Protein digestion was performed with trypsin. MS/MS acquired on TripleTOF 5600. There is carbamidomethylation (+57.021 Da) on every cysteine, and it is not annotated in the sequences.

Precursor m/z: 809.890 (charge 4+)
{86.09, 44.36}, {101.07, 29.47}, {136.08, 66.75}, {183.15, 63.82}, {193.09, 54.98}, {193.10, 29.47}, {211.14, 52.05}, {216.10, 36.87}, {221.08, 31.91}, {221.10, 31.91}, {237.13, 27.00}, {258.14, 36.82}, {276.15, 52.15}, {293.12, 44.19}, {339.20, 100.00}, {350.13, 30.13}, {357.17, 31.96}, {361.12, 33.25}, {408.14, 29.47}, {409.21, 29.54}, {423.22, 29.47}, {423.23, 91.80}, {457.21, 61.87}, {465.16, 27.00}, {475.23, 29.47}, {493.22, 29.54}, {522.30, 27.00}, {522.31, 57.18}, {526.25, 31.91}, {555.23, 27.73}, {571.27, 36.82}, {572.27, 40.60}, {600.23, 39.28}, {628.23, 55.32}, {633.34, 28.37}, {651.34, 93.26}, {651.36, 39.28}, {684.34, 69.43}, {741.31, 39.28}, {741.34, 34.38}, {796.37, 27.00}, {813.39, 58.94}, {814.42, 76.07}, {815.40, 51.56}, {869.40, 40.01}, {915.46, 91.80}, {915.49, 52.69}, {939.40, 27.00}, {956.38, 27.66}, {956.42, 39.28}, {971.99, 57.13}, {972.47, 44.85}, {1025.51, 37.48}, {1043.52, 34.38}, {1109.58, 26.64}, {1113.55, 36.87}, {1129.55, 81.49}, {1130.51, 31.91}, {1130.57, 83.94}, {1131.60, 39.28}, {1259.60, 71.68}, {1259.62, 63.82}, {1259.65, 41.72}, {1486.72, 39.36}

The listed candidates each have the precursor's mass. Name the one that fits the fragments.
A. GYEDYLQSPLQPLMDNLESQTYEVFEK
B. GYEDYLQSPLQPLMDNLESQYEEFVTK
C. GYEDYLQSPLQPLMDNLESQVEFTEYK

A; GYEDYLQSPLQPLMDNLESQTYEVFEK. How many b and y ions does each candidate match? 14 for A, 10 for B and 10 for C.

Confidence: high
Peaks accounted for: 136.08 imm(Y) | 221.10 b2 | 276.15 y2 | 339.20 internal-PLQ | 350.13 b3 | 361.12 internal-MDN | 408.14 internal-YED | 423.22 y3 | 457.21 internal-PLMD | 465.16 b4 | 522.30 y4 | 600.23 a5 | 628.23 b5 | 651.34 y5 | 684.34 internal-PLMDNL | 741.31 b6 | 915.46 y7 | 956.38 b8 | 1025.51 y8-H2O | 1043.52 y8 | 1259.60 y10 | 1486.72 y12